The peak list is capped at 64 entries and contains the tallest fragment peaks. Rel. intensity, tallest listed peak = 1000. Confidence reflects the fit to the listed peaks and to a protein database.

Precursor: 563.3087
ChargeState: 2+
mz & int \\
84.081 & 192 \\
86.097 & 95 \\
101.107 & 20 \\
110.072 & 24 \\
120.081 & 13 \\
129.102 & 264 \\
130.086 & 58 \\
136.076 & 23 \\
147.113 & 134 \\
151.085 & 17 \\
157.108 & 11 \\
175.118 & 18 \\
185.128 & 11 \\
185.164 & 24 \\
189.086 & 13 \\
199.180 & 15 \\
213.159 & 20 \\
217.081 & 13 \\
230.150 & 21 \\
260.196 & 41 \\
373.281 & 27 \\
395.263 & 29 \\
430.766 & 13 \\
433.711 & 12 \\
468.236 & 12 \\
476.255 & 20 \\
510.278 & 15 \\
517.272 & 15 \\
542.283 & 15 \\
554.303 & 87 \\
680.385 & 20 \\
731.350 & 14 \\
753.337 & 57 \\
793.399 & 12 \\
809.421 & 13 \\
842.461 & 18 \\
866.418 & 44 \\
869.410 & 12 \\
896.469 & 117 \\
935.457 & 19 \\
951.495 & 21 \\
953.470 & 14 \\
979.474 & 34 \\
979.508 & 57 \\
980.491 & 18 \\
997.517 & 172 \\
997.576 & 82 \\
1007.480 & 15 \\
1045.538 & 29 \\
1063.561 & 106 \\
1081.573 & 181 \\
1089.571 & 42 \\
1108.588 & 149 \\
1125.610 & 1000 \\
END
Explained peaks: 147.113 y1 | 260.196 y2 | 373.281 y3 | 680.385 y6 | 896.469 y8 | 997.517 y9 | 230.150 b2 | 753.337 b7 | 866.418 b8 | 433.711 b8²⁺ | 979.508 b9 | 129.102 y1-H2O | 130.086 y1-NH3 | 980.491 y9-NH3 | 101.107 a1 | 554.303 precursor-H2O²⁺ | 1125.610 precursor | 84.081 K-NH3 immonium | 86.097 L/I immonium
Top candidate: KTSEAVDILK with a sodium ion in place of a proton (+21.982 Da) (unlocalised)
Reliability: 90%
Next best: nothing close

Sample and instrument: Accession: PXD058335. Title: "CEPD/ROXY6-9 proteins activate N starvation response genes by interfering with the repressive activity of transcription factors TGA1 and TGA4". Taxon: Arabidopsis thaliana. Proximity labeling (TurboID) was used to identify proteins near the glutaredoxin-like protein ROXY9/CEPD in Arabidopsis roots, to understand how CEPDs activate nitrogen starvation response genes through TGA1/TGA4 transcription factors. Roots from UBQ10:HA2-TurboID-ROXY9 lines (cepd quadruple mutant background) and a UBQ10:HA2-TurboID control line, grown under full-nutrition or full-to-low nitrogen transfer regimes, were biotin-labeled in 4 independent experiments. Digest: trypsin. Which instrument? Q Exactive HF. These are deconvoluted peaks, so an ion of higher charge, the precursor included, can appear at its 1+ m/z.